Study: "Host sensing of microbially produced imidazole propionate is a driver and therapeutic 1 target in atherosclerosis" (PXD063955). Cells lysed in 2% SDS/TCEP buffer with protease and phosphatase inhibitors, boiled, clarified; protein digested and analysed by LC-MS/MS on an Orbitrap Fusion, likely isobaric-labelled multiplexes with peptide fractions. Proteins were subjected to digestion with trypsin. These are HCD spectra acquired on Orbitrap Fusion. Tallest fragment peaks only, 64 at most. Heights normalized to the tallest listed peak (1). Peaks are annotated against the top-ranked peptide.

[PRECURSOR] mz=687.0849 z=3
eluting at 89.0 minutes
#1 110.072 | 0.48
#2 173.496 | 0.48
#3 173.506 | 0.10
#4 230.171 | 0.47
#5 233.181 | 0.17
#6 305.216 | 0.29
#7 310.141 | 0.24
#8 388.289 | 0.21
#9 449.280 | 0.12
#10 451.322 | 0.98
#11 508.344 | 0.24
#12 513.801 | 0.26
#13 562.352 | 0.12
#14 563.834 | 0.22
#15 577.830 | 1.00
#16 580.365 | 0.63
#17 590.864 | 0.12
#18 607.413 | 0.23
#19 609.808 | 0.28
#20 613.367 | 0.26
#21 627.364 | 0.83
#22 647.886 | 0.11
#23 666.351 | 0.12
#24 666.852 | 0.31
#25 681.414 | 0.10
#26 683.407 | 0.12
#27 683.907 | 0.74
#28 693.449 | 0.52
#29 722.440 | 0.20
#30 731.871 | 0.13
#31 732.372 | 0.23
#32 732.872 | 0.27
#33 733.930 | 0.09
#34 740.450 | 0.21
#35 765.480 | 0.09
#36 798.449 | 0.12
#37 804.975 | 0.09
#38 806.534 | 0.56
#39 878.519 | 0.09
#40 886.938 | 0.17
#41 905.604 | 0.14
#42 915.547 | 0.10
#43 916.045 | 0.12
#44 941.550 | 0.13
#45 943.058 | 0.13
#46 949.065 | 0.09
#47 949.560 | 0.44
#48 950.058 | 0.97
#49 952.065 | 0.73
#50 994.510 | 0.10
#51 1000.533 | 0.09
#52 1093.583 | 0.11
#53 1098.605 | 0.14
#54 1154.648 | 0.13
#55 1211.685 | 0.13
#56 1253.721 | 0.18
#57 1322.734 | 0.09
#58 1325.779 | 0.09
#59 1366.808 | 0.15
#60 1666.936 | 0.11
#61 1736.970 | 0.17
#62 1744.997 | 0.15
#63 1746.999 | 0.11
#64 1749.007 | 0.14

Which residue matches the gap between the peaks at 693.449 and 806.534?
The gap is 113.085, which matches leucine or isoleucine (L/I), residue mass 113.084.

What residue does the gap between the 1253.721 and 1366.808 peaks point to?
Taking the difference yields 113.087, in agreement with leucine or isoleucine (L/I), residue mass 113.084.

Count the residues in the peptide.
Residues: 9.

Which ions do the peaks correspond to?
[(451.322, "y1 +K[+304.2071]"), (580.365, "y2 +E"), (693.449, "y3 +I"), (806.534, "y4 +L"), (905.604, "y5 +V"), (1322.734, "y8 +C[+57.0215]EQ"), (449.280, "b2++ +[+304.2071]-K[+304.2071]C[+57.0215]"), (513.801, "b3++ +E"), (1154.648, "b4 +Q"), (577.830, "b4++"), (1253.721, "b5 +V"), (627.364, "b5++"), (1366.808, "b6 +L"), (683.907, "b6++"), (740.450, "b7++ +I"), (804.975, "b8++ +E"), (562.352, "y2-H2O"), (681.414, "prec-NH3+++"), (305.216, "intact tag")]

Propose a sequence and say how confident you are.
{"[+304.2071]-K[+304.2071]C[+57.0215]EQVLIEK[+304.2071]": 0.99}

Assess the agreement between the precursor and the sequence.
The error is 0.0 ppm, given a calculated m/z of 687.0849.